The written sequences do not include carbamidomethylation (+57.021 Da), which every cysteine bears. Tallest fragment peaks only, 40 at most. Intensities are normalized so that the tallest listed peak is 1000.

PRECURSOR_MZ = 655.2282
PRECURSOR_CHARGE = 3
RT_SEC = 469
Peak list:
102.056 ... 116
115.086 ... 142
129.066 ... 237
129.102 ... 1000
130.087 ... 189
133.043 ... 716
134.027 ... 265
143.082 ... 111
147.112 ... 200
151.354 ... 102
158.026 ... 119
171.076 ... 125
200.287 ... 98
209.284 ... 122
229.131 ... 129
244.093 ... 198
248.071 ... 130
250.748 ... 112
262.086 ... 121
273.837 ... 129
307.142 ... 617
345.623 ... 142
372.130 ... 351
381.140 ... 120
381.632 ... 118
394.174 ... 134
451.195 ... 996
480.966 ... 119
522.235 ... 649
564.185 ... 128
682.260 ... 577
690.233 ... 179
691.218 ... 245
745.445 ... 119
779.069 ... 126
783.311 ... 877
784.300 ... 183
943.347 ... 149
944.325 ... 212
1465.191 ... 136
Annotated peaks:
- 147.112: y1
- 307.142: y2
- 394.174: y3
- 451.195: y4
- 522.235: y5
- 682.260: y6
- 783.311: y7
- 943.347: y8
- 691.218: b6
- 129.102: y1-H2O
- 130.087: y1-NH3
- 115.086: internal AA-CO
- 129.066: internal AG
- 143.082: internal AA
- 244.093: internal AGD
- 248.071: internal CS
- 262.086: internal CT
- 133.043: immonium C(cam)
Hits: {"PN[Deamidated]CSCAAGDSCTCAGSCK": 0.95}
PTMs: deamidation on N2; Formula: C70H114N24O32S5; Precursor error: -0.3 ppm; Matched intensity: 69%; Bond coverage: 9 of 17; Protein match: Metallothionein-2 (MT2A, P02795); Position in protein: 3-20; Organism: Homo sapiens; Stretches of unproven order: P1-A6, A7-S10

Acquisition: The origin of the sample is Homo sapiens. Sample conditions: run type: fraction series; material: post-mortem brain tissue; clinical group: dementia; fraction: ERLIC fraction 18. Ion dissociation was performed by HCD.